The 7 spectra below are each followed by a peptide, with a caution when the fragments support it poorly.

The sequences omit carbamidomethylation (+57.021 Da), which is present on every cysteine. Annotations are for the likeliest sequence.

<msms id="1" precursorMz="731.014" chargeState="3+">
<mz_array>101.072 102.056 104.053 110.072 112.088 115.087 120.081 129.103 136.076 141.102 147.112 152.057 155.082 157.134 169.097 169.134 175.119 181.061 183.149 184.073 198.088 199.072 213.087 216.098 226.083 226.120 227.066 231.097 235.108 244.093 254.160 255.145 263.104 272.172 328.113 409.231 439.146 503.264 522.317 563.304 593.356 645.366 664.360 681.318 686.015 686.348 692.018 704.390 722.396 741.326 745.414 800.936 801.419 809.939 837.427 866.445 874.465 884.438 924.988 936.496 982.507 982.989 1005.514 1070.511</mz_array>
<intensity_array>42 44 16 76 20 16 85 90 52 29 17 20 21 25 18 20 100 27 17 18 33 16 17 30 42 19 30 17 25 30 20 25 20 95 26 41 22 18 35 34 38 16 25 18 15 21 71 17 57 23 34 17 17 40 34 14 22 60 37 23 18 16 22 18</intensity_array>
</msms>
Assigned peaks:
y1: 175.12
y2: 272.17
y3: 409.23
y4: 522.32
y5: 593.36
y6: 722.40
y7: 837.43
y8: 936.50
b2: 244.09
y2-H2O: 254.16
y2-NH3: 255.15
y6-H2O: 704.39
y9-H3PO4: 1005.51
y9-H3PO4++: 503.26
y11-H3PO4++: 645.37
y13-H3PO4++: 745.41
y14-H3PO4++: 809.94
y15-H3PO4++: 874.47
y16-H3PO4++: 924.99
y17-H3PO4++: 982.51
b2-H2O: 226.08
b2-NH3: 227.07
b3-NH3: 328.11
b9-NH3: 1070.51
a1: 101.07
a2: 216.10
internal-TE-H2O: 213.09
internal-TE: 231.10
immonium E: 102.06
immonium H: 110.07
immonium R-NH3: 112.09
Likeliest peptide: QDTEETVRKS(ph)VDEALHPR with an M+1 precursor [0.98]

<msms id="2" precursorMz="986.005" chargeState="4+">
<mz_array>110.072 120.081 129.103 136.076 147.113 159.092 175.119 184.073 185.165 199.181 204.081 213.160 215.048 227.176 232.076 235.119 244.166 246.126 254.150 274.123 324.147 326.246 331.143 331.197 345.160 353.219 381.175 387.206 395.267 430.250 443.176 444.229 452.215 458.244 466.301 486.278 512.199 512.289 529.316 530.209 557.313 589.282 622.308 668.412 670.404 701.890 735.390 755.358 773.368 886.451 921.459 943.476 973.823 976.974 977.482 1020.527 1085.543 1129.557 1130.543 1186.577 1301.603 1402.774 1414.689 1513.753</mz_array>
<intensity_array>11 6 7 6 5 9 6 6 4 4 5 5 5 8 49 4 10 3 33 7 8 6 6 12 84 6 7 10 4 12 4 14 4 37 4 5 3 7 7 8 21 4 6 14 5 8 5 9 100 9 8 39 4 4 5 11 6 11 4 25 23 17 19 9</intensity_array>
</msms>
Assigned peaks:
y1: 175.12
y6: 668.41
y12: 1402.77
y12++: 701.89
y25+++: 973.82
b2: 324.15
b5: 622.31
b6: 735.39
b8: 921.46
b9: 1020.53
immonium H: 110.07
immonium Y: 136.08
immonium W: 159.09
Likeliest peptide: WHGQLIADVPPGEAYWVLETHHPPTYYIPPSLVR with an M+2 precursor [0.60]

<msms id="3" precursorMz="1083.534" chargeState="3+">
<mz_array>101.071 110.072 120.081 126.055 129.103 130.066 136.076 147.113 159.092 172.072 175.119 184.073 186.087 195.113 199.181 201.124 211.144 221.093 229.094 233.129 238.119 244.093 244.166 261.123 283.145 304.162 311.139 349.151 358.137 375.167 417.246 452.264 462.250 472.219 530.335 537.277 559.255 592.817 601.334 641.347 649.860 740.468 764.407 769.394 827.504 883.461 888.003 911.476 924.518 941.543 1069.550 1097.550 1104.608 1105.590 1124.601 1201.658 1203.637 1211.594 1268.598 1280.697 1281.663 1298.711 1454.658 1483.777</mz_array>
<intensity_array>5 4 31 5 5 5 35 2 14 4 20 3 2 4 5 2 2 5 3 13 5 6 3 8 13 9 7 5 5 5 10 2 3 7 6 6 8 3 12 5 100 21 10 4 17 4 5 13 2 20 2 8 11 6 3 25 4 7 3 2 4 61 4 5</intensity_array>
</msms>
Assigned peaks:
y1: 175.12
y2: 304.16
y3: 417.25
y4: 530.34
y6: 740.47
y7: 827.50
y8: 941.54
y9: 1104.61
y10: 1201.66
y10++: 601.33
y11: 1298.71
y11++: 649.86
y13: 1483.78
b6: 537.28
b8: 764.41
b9: 911.48
b10: 1097.55
b11: 1211.59
y8-NH3: 924.52
y10-NH3++: 592.82
y11-H2O: 1280.70
y11-NH3++: 641.35
b5-H2O: 462.25
internal-NG: 172.07
internal-GQ: 186.09
internal-PP: 195.11
internal-LS: 201.12
internal-PI: 211.14
internal-YG: 221.09
internal-NGG: 229.09
internal-PY-CO: 233.13
internal-GGE: 244.09
internal-PY: 261.12
internal-FY-CO: 283.15
internal-FY: 311.14
internal-YGQ: 349.15
internal-NGGE: 358.14
internal-PYN: 375.17
internal-PPYN: 472.22
internal-PPYNS: 559.26
immonium Q: 101.07
immonium H: 110.07
immonium F: 120.08
immonium Y: 136.08
immonium W: 159.09
Likeliest peptide: AALSHGLNFWNGGEFYGQPPYNSPILLER with an M+1 precursor [0.90]; AALSHGLNFWN(deam)GGEFYGQPPYNSPILLER [0.05]
The extra dalton could be deamidation or an isotope peak.

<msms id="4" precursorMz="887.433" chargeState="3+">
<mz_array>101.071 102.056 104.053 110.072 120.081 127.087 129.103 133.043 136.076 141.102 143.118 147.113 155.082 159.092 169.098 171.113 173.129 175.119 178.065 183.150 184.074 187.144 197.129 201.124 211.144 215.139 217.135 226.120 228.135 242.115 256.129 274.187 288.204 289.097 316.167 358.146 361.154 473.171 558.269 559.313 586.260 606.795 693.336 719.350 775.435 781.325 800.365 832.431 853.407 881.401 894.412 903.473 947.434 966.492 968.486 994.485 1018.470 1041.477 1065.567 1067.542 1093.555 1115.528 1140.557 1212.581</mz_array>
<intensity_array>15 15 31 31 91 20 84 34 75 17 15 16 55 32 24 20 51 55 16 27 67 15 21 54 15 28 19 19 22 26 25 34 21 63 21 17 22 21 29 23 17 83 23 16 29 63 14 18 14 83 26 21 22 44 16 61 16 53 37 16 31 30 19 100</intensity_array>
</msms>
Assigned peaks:
y1: 175.12
y7: 800.37
y8: 947.43
y9: 1018.47
y10: 1115.53
y10++: 558.27
y11: 1212.58
y11++: 606.80
b2: 201.12
b3: 361.15
y22-H2O++: 1140.56
b4-NH3: 473.17
a2: 173.13
internal-PAF: 316.17
immonium F: 120.08
immonium C(cam): 133.04
immonium Y: 136.08
Likeliest peptide: SICQ(deam)PISSSITASLPPAFFNSGYGR with an M+2 precursor [0.55]; SICQPISSSITASLPPAFFNSGYGR with an M+3 precursor [0.35]
The extra dalton could be deamidation or an isotope peak.

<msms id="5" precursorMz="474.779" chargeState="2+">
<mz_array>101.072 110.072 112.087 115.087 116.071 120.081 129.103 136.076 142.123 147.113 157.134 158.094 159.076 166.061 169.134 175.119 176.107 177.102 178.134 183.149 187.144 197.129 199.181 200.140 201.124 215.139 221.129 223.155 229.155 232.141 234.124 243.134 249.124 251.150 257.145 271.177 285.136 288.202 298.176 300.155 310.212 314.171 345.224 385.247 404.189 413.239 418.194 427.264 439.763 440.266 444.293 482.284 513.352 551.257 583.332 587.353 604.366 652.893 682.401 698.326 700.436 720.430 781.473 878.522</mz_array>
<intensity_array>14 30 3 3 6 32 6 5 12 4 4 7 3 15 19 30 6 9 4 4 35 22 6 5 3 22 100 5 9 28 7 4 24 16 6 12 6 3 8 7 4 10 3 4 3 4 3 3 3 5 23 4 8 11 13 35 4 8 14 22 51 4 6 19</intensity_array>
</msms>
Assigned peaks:
y1: 175.12
y2: 288.20
y4: 444.29
y5: 587.35
y6: 700.44
b2: 249.12
y1-NH3: 158.09
y2-NH3: 271.18
y4-NH3: 427.26
a2: 221.13
internal-E(me)GV: 300.16
internal-LE(me)G: 314.17
internal-LE(me)GV: 413.24
immonium R-NH3: 112.09
immonium F: 120.08
Likeliest peptide: TFLE(me)GVIR [0.90]

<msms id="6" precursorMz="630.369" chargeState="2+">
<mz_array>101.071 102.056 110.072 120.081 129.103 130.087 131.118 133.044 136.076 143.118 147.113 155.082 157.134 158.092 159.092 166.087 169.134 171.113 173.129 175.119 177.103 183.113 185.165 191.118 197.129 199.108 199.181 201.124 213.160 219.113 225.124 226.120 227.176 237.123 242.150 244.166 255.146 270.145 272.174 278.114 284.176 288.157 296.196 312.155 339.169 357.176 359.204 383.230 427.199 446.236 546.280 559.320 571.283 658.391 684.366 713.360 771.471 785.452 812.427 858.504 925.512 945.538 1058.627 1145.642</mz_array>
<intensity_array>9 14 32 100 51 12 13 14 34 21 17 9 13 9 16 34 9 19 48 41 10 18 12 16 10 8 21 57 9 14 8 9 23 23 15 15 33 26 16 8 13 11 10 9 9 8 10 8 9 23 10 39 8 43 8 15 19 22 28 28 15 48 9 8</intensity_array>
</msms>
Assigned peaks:
y1: 175.12
y2: 272.17
y3: 359.20
y4: 446.24
y5: 559.32
y6: 658.39
y7: 771.47
y8: 858.50
y9: 945.54
y10: 1058.63
y11: 1145.64
b2: 201.12
y1-NH3: 158.09
y2-NH3: 255.15
b2-H2O: 183.11
b3-H2O: 296.20
b4-H2O: 383.23
a2: 173.13
internal-SIS-H2O: 270.15
internal-SIS: 288.16
Likeliest peptide: LSISSLVISSPR with an M+1 precursor [0.99]

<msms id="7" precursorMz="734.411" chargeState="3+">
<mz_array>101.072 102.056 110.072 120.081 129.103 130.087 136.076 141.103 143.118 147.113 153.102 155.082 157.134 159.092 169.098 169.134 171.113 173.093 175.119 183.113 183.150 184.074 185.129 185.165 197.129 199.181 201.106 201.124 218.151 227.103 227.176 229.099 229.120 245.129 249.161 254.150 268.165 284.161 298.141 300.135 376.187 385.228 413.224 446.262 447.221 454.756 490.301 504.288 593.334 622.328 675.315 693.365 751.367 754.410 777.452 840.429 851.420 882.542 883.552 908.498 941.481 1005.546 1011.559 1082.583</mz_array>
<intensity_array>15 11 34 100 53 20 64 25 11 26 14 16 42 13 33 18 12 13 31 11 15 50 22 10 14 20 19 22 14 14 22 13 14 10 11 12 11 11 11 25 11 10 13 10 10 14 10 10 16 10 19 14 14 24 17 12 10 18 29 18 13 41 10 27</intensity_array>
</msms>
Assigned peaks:
y1: 147.11
y2: 218.15
y4: 446.26
y5: 593.33
y7: 777.45
y8: 908.50
y8++: 454.76
y9: 1005.55
b7: 754.41
b10: 1011.56
b11: 1082.58
y1-H2O: 129.10
y1-NH3: 130.09
y2-NH3: 201.12
internal-IFD: 376.19
internal-AIPM: 413.22
internal-PMAIFD: 675.32
immonium Q: 101.07
immonium E: 102.06
immonium F: 120.08
Likeliest peptide: KLEQSPALSGAIPMAIFDIAK with an M+1 precursor [0.99]

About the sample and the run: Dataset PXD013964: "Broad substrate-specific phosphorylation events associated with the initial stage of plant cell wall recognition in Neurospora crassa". The sample comes from Neurospora crassa. Protein digestion was performed with trypsin. Measured on Q Exactive.